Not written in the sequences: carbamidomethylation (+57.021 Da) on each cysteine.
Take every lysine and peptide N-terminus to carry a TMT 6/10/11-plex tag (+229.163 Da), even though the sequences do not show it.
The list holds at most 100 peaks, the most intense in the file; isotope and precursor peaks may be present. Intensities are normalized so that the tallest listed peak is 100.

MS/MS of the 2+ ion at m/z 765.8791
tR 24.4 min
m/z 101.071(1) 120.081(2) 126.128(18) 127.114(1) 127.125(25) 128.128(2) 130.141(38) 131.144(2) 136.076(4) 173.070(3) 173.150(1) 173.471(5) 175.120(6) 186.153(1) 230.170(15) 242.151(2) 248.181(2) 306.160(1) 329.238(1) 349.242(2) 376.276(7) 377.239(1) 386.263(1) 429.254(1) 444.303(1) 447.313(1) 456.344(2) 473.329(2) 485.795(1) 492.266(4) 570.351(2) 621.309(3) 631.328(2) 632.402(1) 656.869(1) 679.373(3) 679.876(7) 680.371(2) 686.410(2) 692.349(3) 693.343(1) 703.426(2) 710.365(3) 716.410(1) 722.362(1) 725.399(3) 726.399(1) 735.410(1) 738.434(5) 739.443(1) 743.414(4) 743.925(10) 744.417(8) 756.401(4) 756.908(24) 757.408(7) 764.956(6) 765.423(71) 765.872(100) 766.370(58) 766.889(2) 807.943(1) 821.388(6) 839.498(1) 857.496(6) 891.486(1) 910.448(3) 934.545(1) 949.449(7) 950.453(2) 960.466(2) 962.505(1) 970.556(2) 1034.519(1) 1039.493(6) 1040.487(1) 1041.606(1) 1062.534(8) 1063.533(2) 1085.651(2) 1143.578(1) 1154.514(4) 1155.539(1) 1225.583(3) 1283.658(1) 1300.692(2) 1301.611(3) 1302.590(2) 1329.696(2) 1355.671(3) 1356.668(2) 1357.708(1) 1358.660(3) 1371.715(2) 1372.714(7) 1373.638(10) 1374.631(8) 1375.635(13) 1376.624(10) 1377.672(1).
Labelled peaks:
175.12	y_1
306.16	y_2
710.37	y_5
910.45	y_7
1039.49	y_8
1154.51	y_9
377.24	b_1
492.27	b_2
621.31	b_3
692.35	b_4
821.39	b_5
949.45	b_6
1062.53	b_7
1225.58	b_8
693.34	y_5-NH3
349.24	a_1
101.07	immonium Q
120.08	immonium F
136.08	immonium Y
230.17	cleaved tag
126.13	reporter ion
127.13	reporter ion
128.13	reporter ion
130.14	reporter ion
131.14	reporter ion
950.45	b_6 M+1
1063.53	b_7 M+1
Best hit: FDEAEQLYMR [99%]
Elemental formula: C65[13C]4H104N15[15N]O21S; Precursor error: +3.2 ppm; Matched intensity: 27%; Bonds covered: 9 of 9; From protein: Intraflagellar transport protein 121 (CHLRE_11g475000v5, A8JFR3); Protein positions: 745-754; Stretches of unproven order: none

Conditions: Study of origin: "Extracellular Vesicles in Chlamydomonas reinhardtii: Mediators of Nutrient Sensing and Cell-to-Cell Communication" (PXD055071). organism=Chlamydomonas reinhardtii. Recorded for this sample: material: extracellular vesicles from culture medium. Proteins were cut into peptides with trypsin. Peptides were fragmented with HCD and the spectra were recorded on Orbitrap Fusion.